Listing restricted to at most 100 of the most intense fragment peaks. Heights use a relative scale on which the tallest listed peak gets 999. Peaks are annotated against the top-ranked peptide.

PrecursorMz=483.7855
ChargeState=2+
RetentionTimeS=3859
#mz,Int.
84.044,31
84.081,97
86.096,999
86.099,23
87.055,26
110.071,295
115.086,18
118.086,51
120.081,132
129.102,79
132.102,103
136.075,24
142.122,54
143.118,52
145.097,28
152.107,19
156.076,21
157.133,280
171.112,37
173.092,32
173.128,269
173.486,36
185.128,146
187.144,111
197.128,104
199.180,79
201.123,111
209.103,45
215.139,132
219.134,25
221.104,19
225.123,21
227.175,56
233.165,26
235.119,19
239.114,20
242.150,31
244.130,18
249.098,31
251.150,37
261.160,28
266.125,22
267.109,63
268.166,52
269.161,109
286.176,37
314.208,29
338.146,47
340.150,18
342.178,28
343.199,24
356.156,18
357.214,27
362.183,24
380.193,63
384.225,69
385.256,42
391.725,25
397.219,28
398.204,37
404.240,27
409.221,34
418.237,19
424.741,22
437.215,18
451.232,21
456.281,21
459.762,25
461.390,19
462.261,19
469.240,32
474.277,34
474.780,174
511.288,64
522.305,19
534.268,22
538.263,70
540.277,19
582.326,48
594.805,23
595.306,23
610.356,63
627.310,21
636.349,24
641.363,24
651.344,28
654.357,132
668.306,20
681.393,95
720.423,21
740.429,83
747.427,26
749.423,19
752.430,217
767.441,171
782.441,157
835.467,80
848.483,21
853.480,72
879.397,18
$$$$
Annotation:
132.102	y1 +L
269.161	y2 +H
398.204	y3 +E
511.288	y4 +I
610.356	y5 +V
681.393	y6 +A
752.430	y7 +A
853.480	y8 +T
215.139	b2 +IT
286.176	b3 +A
357.214	b4 +A
456.281	b5 +V
835.467	b8 +IEH
418.237	b8^2+
251.150	y2-18
380.193	y3-18
197.128	b2-18
268.166	b3-18
187.144	a2
474.780	prec-18^2+
143.118	internal-AV-28
145.097	internal-TA-28
171.112	internal-AV
173.092	internal-TA
239.114	internal-EH-28
242.150	internal-AAV
244.130	internal-TAA
249.098	internal-EH-18
267.109	internal-EH
343.199	internal-TAAV
84.044	E-18 immonium
86.096	L/I immonium
110.071	H immonium
Candidate: ITAAVIEHL
Probability: 99%
Modifications: none
Molecular formula: C44H75N11O13
Precursor error: +1.9 ppm
Matched intensity: 50%
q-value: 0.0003
Protein match: Glutamyl-tRNA(Gln) amidotransferase subunit C, mitochondrial (GATC, O43716)
Precursor neutral mass: 965.556 Da

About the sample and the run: The sample material stems from Homo sapiens. Recorded for this sample: run type: fraction series; strain: SK-N-MC expressing HLA-A*02:01; material: cells; health: Ewing sarcoma; treatment: interferon gamma; dose: 100 IU/mL; time: 24 h; extract: HLA class I peptides (bb7.2 immunoprecipitation); fraction: 3. The samples were not digested with a protease. Precursors were fragmented using HCD; instrument: Orbitrap Fusion.